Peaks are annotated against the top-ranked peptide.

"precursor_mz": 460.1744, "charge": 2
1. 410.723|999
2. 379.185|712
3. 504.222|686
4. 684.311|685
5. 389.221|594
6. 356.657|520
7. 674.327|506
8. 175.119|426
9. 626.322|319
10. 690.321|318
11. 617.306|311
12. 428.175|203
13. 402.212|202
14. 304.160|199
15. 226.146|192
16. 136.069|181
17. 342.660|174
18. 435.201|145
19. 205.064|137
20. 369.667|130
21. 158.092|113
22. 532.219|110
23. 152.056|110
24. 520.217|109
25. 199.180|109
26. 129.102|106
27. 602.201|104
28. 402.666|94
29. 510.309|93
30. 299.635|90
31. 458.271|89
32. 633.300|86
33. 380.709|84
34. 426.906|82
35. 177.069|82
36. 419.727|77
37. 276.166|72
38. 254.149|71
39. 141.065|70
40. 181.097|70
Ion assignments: 141.065: b2-64 | 158.092: y1-17 | 175.119: y1 | 177.069: a2 | 205.064: b2 | 254.149: b3-64 | 304.160: y2 | 428.175: precursor-64(2+) | 435.201: y3 | 504.222: y4-98 | 602.201: y4 | 617.306: y5-98 | 674.327: y6-98
Best candidate: M(ox)GLS(ph)MER
Confidence: 99%
Could also be: none in contention
PTMs: oxidation on M1 and phosphorylation on S4
Formula: C32H59N10O15PS2
Calculated monoisotopic mass: 918.3340 Da
Explained intensity: 32%
Bonds covered: 5 of 6
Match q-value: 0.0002
Protein match: Heterogeneous nuclear ribonucleoprotein M (HNRNPM, P52272)

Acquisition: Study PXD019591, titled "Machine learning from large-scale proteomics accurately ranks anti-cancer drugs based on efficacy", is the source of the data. Species of origin: Homo sapiens. Recorded for this sample: material: cancer cell line. Cleaved with trypsin. Acquisition instrument: Q Exactive Plus.